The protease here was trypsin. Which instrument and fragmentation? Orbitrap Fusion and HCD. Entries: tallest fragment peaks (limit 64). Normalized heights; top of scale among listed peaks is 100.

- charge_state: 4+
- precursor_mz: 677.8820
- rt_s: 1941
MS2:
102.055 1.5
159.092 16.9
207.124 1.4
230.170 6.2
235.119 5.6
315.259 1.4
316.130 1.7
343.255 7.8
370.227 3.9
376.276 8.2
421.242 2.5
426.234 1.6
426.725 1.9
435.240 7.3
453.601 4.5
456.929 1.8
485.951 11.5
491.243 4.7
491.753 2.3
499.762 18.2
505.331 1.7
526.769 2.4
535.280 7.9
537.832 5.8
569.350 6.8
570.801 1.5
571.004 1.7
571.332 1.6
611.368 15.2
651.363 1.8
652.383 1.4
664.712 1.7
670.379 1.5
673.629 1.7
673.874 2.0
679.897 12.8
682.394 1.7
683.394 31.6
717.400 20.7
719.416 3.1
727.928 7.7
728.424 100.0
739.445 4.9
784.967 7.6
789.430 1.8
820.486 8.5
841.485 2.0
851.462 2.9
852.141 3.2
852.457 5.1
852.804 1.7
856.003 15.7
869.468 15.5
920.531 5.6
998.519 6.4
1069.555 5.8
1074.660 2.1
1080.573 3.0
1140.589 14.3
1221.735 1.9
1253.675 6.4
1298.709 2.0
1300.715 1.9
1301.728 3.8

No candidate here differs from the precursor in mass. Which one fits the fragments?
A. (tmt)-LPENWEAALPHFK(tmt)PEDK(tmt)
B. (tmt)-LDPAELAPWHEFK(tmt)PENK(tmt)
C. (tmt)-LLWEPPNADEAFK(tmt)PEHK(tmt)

A - (tmt)-LPENWEAALPHFK(tmt)PEDK(tmt).

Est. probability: 99%
What each peak is:
102.06 → Imm-E
159.09 → Imm-W
207.12 → PH-CO internal
230.17 → cleaved tag
235.12 → PH internal
315.26 → a1
316.13 → WE internal
343.26 → b1
376.28 → y1
453.60 → y7+++
485.95 → y8+++
505.33 → FK(tmt) internal
537.83 → y5++
569.35 → b3
571.00 → y11+++
611.37 → y6++
664.71 → b13+++
673.63 → parent-NH3++++
673.87 → parent-NH3++++ isotope
679.90 → y7++
683.39 → b4
717.40 → y4
719.42 → y8-H2O++
728.42 → y8++
739.45 → PHFK(tmt) internal
784.97 → y9++
789.43 → y16+++
820.49 → y10++
841.49 → a5
851.46 → b5-H2O
856.00 → y11++
869.47 → b5
920.53 → y12++
998.52 → b6
1069.56 → b7
1074.66 → y5
1140.59 → b8
1221.74 → y6
1253.68 → b9